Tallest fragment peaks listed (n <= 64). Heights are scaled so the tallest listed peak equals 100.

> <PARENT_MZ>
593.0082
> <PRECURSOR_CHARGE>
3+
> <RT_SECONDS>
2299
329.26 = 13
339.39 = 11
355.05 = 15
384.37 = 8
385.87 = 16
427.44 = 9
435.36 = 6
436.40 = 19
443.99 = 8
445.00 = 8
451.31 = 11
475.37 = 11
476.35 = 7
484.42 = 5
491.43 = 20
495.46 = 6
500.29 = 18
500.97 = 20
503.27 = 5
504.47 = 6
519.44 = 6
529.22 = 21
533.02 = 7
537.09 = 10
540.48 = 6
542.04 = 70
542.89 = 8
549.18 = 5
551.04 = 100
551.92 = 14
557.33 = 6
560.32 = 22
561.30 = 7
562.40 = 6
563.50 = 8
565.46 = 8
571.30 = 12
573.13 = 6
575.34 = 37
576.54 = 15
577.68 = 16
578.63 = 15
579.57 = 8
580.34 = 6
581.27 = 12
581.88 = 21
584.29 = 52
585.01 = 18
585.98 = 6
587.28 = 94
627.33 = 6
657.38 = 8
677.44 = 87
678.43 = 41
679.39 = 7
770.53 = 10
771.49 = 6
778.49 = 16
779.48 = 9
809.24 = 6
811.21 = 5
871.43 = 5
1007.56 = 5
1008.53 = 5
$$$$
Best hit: (tmtpro)-QSHITQTPEK(tmtpro)
Probability correct: 98%
Competing matches: none close
Modifications: a TMTpro tag on the N-terminus and a TMTpro tag on K10
Molecular formula: C65[13C]14H131N17[15N]4O24
Error: +0.0 ppm
Stretches of unproven order: Q1-H3, P8-E9
Annotated peaks: b(3)++ = 329.26, y(3)++ = 339.39, b(4)++ = 385.87, b(5)-H2O++ = 427.44, b(5)++ = 436.40, y(1) = 451.31, b(6)-H2O++ = 491.43, b(6)++ = 500.29, b(2)-NH3 = 503.27, y(6)++ = 504.47, b(7)-H2O++ = 542.04, b(7)++ = 551.04, prec-H2O+++ = 587.28, b(3) = 657.38, y(3) = 677.44, y(3) isotope = 678.43, b(4) = 770.53, b(4) isotope = 771.49, y(4) = 778.49, y(4) isotope = 779.48, b(5) = 871.43, y(6) = 1007.56

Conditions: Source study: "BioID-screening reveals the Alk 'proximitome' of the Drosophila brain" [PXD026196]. Source species: Drosophila melanogaster. The study maps proteins in proximity to the receptor tyrosine kinase Alk in the Drosophila larval brain by in vivo proximity labelling with BirA*, TurboID and miniTurbo fused to endogenous Alk via CRISPR/Cas9 knock-in. Biotinylated proteins were enriched on streptavidin and quantified by multiplexed TMTpro LC-MS/MS against control brains. The sample: material: larval brain; extract: streptavidin pull-down of biotinylated proteins. Digestion was done with trypsin. Mass spectrometer Orbitrap Fusion Lumos, fragmentation CID. The fragment scans are low resolution (about ±0.5 m/z).